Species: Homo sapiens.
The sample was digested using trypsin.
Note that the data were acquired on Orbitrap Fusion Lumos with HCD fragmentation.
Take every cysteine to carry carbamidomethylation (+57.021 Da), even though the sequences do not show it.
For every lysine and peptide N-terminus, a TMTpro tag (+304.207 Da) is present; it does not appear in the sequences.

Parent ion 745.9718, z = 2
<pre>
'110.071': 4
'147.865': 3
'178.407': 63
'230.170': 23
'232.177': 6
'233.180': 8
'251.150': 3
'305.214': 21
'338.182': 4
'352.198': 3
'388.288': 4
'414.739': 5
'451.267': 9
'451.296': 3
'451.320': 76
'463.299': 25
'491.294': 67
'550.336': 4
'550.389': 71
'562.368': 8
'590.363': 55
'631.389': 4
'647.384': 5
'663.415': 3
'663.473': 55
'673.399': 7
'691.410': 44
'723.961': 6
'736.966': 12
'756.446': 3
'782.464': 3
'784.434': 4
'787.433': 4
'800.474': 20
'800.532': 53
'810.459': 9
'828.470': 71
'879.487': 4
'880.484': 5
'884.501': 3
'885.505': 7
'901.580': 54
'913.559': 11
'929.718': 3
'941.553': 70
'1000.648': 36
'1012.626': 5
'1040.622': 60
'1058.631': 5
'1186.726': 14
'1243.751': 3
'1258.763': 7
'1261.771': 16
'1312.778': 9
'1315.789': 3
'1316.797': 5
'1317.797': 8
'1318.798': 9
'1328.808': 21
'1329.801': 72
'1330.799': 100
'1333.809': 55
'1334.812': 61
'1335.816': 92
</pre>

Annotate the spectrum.
451.320 [y1], 550.389 [y2], 663.473 [y3], 800.532 [y4], 901.580 [y5], 451.296 [y5++], 1000.648 [y6], 491.294 [b1], 590.363 [b2], 691.410 [b3], 828.470 [b4], 414.739 [b4++], 941.553 [b5], 1040.622 [b6], 673.399 [b3-H2O], 810.459 [b4-H2O], 463.299 [a1], 562.368 [a2], 663.415 [a3], 800.474 [a4], 913.559 [a5], 1012.626 [a6], 736.966 [precursor-H2O++], 251.150 [internal HL], 338.182 [internal VTH], 352.198 [internal THL], 451.267 [internal VTHL], 110.071 [H immonium], 305.214 [cleaved tag]

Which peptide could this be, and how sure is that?
WVTHLVK (firm, 98%)

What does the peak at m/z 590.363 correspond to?
The peak at m/z 590.363 is assigned to b2, which represents the first 2 residues (WV), charge 1+.

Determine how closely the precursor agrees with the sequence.
The expected m/z is 745.9706, making the error +1.6 ppm.

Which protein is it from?
Rho-associated protein kinase 1 (ROCK1, Q13464), residues 1308 to 1314.